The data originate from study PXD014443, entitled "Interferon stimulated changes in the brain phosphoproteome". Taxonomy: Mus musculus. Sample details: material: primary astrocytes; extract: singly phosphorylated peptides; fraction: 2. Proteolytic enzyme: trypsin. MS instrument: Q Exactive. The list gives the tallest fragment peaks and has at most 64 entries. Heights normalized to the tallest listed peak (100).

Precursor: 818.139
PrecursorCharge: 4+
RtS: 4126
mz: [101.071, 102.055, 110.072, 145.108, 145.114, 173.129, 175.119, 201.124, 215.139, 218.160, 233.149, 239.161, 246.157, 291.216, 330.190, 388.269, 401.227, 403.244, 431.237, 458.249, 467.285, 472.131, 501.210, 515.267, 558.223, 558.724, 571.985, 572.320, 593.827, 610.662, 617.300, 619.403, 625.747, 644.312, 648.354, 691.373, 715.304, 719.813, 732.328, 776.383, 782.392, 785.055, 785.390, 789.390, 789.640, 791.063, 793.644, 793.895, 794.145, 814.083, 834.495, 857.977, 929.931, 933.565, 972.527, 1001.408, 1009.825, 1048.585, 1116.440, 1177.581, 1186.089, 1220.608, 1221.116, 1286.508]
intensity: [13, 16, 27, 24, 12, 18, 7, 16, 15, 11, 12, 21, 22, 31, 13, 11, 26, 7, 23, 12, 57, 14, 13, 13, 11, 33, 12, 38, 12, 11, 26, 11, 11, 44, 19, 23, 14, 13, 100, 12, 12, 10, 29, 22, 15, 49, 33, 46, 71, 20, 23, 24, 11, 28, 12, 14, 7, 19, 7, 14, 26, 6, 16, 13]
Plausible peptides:
- [iTRAQ4plex]-TGQGEDPSS[Phospho]DELDK[iTRAQ4plex]EQHDVTNATRK[iTRAQ4plex] | uncertain, 50%
- [iTRAQ4plex]-TGQGEDPS[Phospho]SDELDK[iTRAQ4plex]EQHDVTNATRK[iTRAQ4plex] | uncertain, 50%
Localization is not certain.
Protein match: E3 UFM1-protein ligase 1 (Ufl1, Q8CCJ3); Position in protein: 745-769
Ions assigned (best match):
101.07: immonium Q
102.06: immonium E
110.07: immonium H
145.11: tag ion
173.13: internal VT-CO
201.12: internal VT
218.16: a1
246.16: b1
291.22: y1
403.24: a3
431.24: b3
467.29: y7²⁺
572.32: y12³⁺
610.66: y13³⁺
617.30: b5
619.40: y4
648.35: y14³⁺
691.37: y15³⁺
715.30: b6-NH3
732.33: b6
785.39: y17³⁺
793.64: prec-H3PO4⁴⁺
793.90: prec-H3PO4⁴⁺ 13C
794.15: prec-H3PO4⁴⁺ 13C2
834.50: y6
857.98: y12²⁺
929.93: b15-H3PO4²⁺
933.57: y7
1048.59: y8
1177.58: y17²⁺
1220.61: y19-H3PO4²⁺
1221.12: y19-H3PO4²⁺ 13C